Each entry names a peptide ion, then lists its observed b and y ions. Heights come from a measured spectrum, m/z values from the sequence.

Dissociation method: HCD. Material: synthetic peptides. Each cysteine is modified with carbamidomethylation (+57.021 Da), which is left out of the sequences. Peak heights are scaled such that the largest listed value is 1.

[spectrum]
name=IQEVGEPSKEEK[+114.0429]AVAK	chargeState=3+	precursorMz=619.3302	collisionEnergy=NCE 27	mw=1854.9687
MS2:
147.113	0.020 [y1]
218.150	0.030 [y2]
242.150	0.230 [b2]
371.193	0.080 [b3]
470.261	0.020 [b4]
600.833	0.180 [y10 2+]
665.354	0.020 [y11 2+]
693.865	0.270 [y12 2+]
734.868	0.010 [b12 2+]
743.399	0.260 [y13 2+]
759.436	0.020 [y6]
807.920	1.000 [y14 2+]
871.950	0.190 [y15 2+]
888.479	0.020 [y7]
1200.658	0.040 [y10]

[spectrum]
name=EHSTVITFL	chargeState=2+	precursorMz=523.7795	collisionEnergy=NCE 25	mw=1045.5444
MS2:
132.102	0.412 [y1]
267.109	0.062 [b2]
279.170	1.000 [y2]
334.174	0.021 [b6 2+]
354.141	0.021 [b3]
380.218	0.206 [y3]
384.698	0.134 [b7 2+]
455.188	0.041 [b4]
458.232	0.062 [b8 2+]
493.302	0.041 [y4]
554.257	0.320 [b5]
667.341	0.557 [b6]
768.389	0.876 [b7]
915.457	0.309 [b8]

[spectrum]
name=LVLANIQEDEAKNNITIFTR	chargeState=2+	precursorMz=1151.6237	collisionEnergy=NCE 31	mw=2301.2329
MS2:
175.119	0.322 [y1]
213.160	0.857 [b2]
276.167	0.250 [y2]
326.244	0.643 [b3]
397.281	0.357 [b4]
423.235	1.000 [y3]
511.324	0.643 [b5]
536.319	0.393 [y4]
624.408	0.464 [b6]
637.367	0.964 [y5]
750.451	0.250 [y6]
752.466	0.107 [b7]
775.894	0.071 [y13 2+]
839.923	0.214 [y14 2+]
864.494	0.428 [y7]
881.509	0.036 [b8]
896.465	0.322 [y15 2+]
953.487	0.464 [y16 2+]
978.537	0.821 [y8]
989.005	0.607 [y17 2+]
996.536	0.107 [b9]
1045.547	0.857 [y18 2+]
1095.082	0.071 [y19 2+]
1106.632	0.500 [y9]
1125.579	0.107 [b10]
1177.669	0.536 [y10]
1306.711	0.464 [y11]
1421.738	0.464 [y12]
1550.781	0.393 [y13]
1552.797	0.107 [b14]
1678.839	0.357 [y14]
1791.924	0.071 [y15]

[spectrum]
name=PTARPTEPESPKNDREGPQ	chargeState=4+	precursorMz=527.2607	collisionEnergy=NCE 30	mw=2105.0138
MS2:
147.076	0.069 [y1]
199.108	0.069 [b2]
377.198	0.103 [b7 2+]
451.885	0.034 [y12 3+]
490.246	0.103 [b9 2+]
520.760	0.103 [y9 2+]
533.762	0.138 [b10 2+]
564.276	0.103 [y10 2+]
621.638	0.138 [b17 3+]
636.645	0.241 [y17 3+]
670.328	1.000 [y18 3+]
677.323	0.241 [y12 2+]
701.321	0.034 [y6]
753.389	0.103 [b7]
815.364	0.172 [y7]

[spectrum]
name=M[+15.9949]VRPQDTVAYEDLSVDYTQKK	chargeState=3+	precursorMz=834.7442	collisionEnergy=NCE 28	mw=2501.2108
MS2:
147.113	0.143 [y1]
422.703	0.214 [b7 2+]
472.237	0.286 [b8 2+]
484.756	0.214 [y8 2+]
504.314	0.143 [y4]
507.755	0.428 [b9 2+]
541.298	0.214 [y9 2+]
589.287	0.214 [b10 2+]
598.812	0.143 [y10 2+]
653.808	0.143 [b11 2+]
667.377	0.286 [y5]
711.322	0.143 [b12 2+]
743.350	0.143 [b6]
744.864	0.143 [y12 2+]
780.383	0.071 [y13 2+]
782.404	0.357 [y6]
844.398	0.357 [b7]
880.441	0.143 [y15 2+]
881.473	0.357 [y7]
943.467	0.571 [b8]
968.505	0.929 [y8]
1014.504	1.000 [b9]
1081.589	0.214 [y9]
1177.567	0.286 [b10]
1196.616	0.428 [y10]
1325.658	0.143 [y11]
1421.637	0.214 [b12]
1488.722	0.143 [y12]

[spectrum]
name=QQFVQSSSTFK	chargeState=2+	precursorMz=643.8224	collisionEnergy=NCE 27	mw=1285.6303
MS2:
147.113	0.080 [y1]
257.124	0.230 [b2]
294.181	0.090 [y2]
392.695	0.020 [y7 2+]
395.229	0.050 [y3]
404.193	0.080 [b3]
442.230	0.050 [y8 2+]
482.261	0.080 [y4]
503.261	0.030 [b4]
515.764	0.060 [y9 2+]
569.293	0.190 [y5]
656.325	0.730 [y6]
784.384	1.000 [y7]
883.452	0.460 [y8]
1030.520	0.660 [y9]

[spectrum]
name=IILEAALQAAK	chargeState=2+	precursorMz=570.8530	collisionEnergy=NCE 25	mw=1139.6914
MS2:
147.113	0.030 [y1]
218.150	0.030 [y2]
227.175	0.910 [b2]
289.187	0.050 [y3]
340.259	0.130 [b3]
417.246	0.060 [y4]
457.769	0.210 [y9 2+]
469.302	0.070 [b4]
514.311	0.030 [y10 2+]
530.330	0.090 [y5]
540.339	0.030 [b5]
601.367	0.170 [y6]
611.376	0.030 [b6]
672.404	0.350 [y7]
724.460	0.010 [b7]
801.446	0.370 [y8]
914.531	1.000 [y9]
1027.615	0.060 [y10]

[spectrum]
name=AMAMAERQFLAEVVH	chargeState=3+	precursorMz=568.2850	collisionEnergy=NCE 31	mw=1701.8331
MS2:
156.077	1.000 [y1]
203.085	0.390 [b2]
255.145	0.250 [y2]
274.122	0.190 [b3]
277.650	0.010 [y5 2+]
354.214	0.050 [y3]
483.256	0.050 [y4]
549.806	0.010 [y9 2+]
554.293	0.130 [y5]
575.281	0.020 [b10 2+]
614.328	0.070 [y10 2+]
649.846	0.290 [y11 2+]
667.377	0.070 [y6]
715.366	0.330 [y12 2+]
750.885	0.710 [y13 2+]
814.446	0.020 [y7]
816.405	0.060 [y14 2+]
889.402	0.040 [b8]
1036.470	0.030 [b9]
1149.554	0.030 [b10]

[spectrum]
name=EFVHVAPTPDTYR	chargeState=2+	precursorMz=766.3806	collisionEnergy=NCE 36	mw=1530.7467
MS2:
175.119	0.240 [y1]
277.118	0.240 [b2]
439.230	0.540 [y3]
513.246	0.420 [b4]
612.314	0.150 [b5]
651.310	0.110 [y5]
849.410	0.770 [y7]
920.447	1.000 [y8]
1019.516	0.590 [y9]
1156.575	0.120 [y10]

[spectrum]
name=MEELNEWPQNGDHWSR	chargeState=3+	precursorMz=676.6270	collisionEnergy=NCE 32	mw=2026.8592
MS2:
175.119	0.130 [y1]
261.090	0.640 [b2]
262.151	0.140 [y2]
293.148	0.030 [y4 2+]
379.172	0.020 [y6 2+]
390.133	0.400 [b3]
436.194	0.030 [y7 2+]
448.230	0.130 [y3]
500.223	0.060 [y8 2+]
503.217	0.040 [b4]
548.750	0.990 [y9 2+]
585.289	0.380 [y4]
617.260	0.020 [b5]
641.789	0.290 [y10 2+]
700.316	0.040 [y5]
706.311	0.020 [y11 2+]
746.303	0.060 [b6]
757.338	0.140 [y6]
763.332	0.090 [y12 2+]
819.874	0.050 [y13 2+]
871.381	0.270 [y7]
884.395	0.020 [y14 2+]
948.917	0.020 [y15 2+]
999.439	0.140 [y8]
1096.492	1.000 [y9]
1282.571	0.100 [y10]
1411.614	0.030 [y11]
1525.657	0.010 [y12]

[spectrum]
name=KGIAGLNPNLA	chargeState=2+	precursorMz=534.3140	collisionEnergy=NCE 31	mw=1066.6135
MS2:
203.139	0.110 [y2]
299.208	0.070 [b3]
317.182	0.030 [y3]
370.245	0.070 [b4]
376.227	0.040 [b8 2+]
414.235	0.060 [y4]
427.266	0.060 [b5]
433.248	0.050 [b9 2+]
489.790	0.210 [b10 2+]
540.350	0.210 [b6]
654.393	1.000 [b7]
751.446	0.050 [b8]
865.489	0.710 [b9]

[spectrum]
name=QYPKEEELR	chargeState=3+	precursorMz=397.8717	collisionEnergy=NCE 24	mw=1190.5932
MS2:
175.119	0.050 [y1]
288.203	0.150 [y2]
292.129	0.020 [b2]
402.217	0.150 [y6 2+]
417.246	0.100 [y3]
450.743	1.000 [y7 2+]
532.275	0.040 [y8 2+]
546.288	0.130 [y4]
675.331	0.230 [y5]
803.426	0.060 [y6]
900.479	0.010 [y7]